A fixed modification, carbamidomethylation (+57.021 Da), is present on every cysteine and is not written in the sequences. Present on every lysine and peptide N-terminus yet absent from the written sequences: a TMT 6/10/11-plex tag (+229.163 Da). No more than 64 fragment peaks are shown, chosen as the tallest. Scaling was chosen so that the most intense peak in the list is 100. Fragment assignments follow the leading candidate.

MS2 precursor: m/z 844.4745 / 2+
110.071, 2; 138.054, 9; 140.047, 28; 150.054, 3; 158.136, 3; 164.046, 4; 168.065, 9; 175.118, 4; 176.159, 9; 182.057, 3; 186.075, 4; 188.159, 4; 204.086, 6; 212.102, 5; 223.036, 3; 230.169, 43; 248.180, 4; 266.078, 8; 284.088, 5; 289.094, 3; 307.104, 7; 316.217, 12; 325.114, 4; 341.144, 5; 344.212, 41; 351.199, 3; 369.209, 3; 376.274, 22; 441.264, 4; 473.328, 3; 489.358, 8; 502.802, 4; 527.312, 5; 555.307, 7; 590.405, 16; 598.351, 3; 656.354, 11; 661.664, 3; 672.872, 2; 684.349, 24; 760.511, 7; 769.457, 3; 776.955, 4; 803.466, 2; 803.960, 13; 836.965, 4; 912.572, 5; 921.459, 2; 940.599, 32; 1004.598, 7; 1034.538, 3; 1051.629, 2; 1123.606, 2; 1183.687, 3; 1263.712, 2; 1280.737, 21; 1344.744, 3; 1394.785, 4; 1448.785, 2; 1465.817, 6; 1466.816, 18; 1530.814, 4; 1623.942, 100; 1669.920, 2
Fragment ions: y1 +K 376.274; y2 +L 489.358; y3 +T 590.405; y5 +GI 760.511; y7 +PM[Oxidation] 1004.598; y7²⁺ 502.802; y10 +PNE 1344.744; y10²⁺ 672.872; b1 +N 344.212; b2 +P 441.264; b3 +N 555.307; b4 +E 684.349; y7-CH4SO 940.599; y9-CH4SO 1183.687; y10-CH4SO 1280.737; b7-CH4SO 921.459; b8-CH4SO 1034.538; a1 316.217; a3 527.312; a4 656.354; internal-PNE 341.144; tag ion 230.169
Candidate sequences: {"NPNEPM[Oxidation]GITLK": "near certain, 99%"}
Modified residues: oxidation on M6
Chemical formula: C68[13C]8H128N16[15N]2O22S
Calculated monoisotopic mass: 1686.9380 Da
Mass error: -2.1 ppm
Backbone bonds with an ion: 8 of 10
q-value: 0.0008
Protein match: Peripheral plasma membrane protein CASK (NEMVEDRAFT_v1g209174, A7SAA1)
Species: Nematostella vectensis
Order taken from the database: P5-M6, G7-I8

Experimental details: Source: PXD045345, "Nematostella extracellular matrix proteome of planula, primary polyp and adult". The biological material was derived from Nematostella vectensis. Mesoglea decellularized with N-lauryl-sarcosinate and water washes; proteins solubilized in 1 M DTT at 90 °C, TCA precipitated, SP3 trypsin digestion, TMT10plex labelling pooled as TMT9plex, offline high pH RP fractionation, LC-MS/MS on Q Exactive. Sample details: material: decellularized mesoglea (extracellular matrix). Cleaved with trypsin. Note that the instrument was Q Exactive.